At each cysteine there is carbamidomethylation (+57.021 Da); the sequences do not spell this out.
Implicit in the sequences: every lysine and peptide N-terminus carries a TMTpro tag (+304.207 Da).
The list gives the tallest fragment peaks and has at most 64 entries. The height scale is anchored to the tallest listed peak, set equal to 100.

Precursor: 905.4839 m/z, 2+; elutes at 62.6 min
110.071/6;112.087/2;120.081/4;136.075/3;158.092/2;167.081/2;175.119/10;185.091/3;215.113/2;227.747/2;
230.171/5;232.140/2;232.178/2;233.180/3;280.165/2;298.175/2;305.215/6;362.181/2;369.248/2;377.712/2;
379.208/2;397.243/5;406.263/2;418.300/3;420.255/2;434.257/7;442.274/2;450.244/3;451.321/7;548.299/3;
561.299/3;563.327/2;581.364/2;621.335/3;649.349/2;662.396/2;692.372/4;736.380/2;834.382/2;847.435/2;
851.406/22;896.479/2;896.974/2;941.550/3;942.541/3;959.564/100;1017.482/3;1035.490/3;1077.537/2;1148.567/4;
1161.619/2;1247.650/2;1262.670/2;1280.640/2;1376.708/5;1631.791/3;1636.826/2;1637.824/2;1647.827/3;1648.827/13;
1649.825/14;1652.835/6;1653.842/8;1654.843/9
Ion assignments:
y9: 959.564
b5: 851.406
y1: 175.119
b1: 434.257
cleaved tag: 305.215
y13: 1376.708
int(PSLV): 397.243
b8: 1148.567
Imm-F: 120.081
b7: 1035.490
y4: 450.244
b7-H2O: 1017.482
b2: 548.299
y9-NH3: 942.541
y9-H2O: 941.550
int(PS): 185.091
b9: 1247.650
b5-NH3: 834.382
y1-NH3: 158.092
b4: 736.380
a1: 406.263
b3: 649.349
y6: 662.396
y5: 563.327
precursor-NH3^2: 896.974
y2-NH3: 215.113
y11: 1161.619
y12: 1262.670
int(PSL): 298.175
int(PSL-H2O): 280.165
int(PS-H2O): 167.081
Imm-R-NH3: 112.087
y3: 379.208
precursor-H2O^2: 896.479
int(PSLVIA): 581.364
y2: 232.140
y3-NH3: 362.181
Assignment: ENTSDPSLVIAFGR
Reliability: 99%
Could also be: none
Formula: C73[13C]7H129N19[15N]2O26
Calculated mass: 1808.9593 Da
Cleavages seen: 12 of 13
Source protein: Lysosome-associated membrane glycoprotein 1 (LAMP1, P11279)
Measured neutral mass: 1808.953 Da

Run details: Sampled organism(s): Homo sapiens. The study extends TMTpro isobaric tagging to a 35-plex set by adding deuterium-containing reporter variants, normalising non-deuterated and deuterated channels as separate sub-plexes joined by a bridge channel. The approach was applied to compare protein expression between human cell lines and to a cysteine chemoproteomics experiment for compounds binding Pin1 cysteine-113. Experimental condition: material: cells. Protease for the digest: trypsin. Method used for fragmentation: HCD.